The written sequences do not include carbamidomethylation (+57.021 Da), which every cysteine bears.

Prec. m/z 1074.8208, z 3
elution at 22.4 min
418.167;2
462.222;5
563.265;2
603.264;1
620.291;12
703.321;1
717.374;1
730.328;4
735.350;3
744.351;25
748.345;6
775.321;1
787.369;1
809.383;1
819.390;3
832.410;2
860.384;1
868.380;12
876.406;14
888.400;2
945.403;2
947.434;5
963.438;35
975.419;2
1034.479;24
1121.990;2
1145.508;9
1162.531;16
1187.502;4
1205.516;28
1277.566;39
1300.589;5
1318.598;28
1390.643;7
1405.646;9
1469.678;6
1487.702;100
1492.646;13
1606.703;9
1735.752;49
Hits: {"IETSTGKDDEEISSNEPIDQASGAQGTGEEK": 0.99}
Calculated mass: 3221.4331 Da
Precursor mass error: +2.3 ppm
Bond coverage: 20 of 30
Measured neutral mass: 3221.441 Da
Residues the ladder does not order: I1-K7, G28-K31
Interpreted peaks: {"y4": 462.222, "y5": 563.265, "y6": 620.291, "y7": 748.345, "y8": 819.390, "y9": 876.406, "y10": 963.438, "y11": 1034.479, "y12": 1162.531, "y13": 1277.566, "y14": 1390.643, "y15": 1487.702, "y15 2+": 744.351, "b7": 717.374, "b8": 832.410, "b9": 947.434, "b11": 1205.516, "b11 2+": 603.264, "b12": 1318.598, "b13": 1405.646, "b13 2+": 703.321, "b14": 1492.646, "b15": 1606.703, "b16": 1735.752, "b16 2+": 868.380, "y7-H2O": 730.328, "y12-NH3": 1145.508, "y15-H2O": 1469.678, "y15-H2O 2+": 735.350, "b11-H2O": 1187.502, "b12-H2O": 1300.589, "b21-NH3 2+": 1121.990}

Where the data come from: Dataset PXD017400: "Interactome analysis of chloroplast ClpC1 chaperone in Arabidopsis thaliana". Biological source: Arabidopsis thaliana. Strep-Tactin XT affinity purification, SDS-PAGE, 6 gel slices per lane, in-gel trypsin digestion, nanoLC C18 100 min gradient, Q Exactive data-dependent MS/MS. The sample: material: rosette leaf, StrepTactin affinity eluate. Peptides were produced with trypsin as the protease. Recorded on Q Exactive.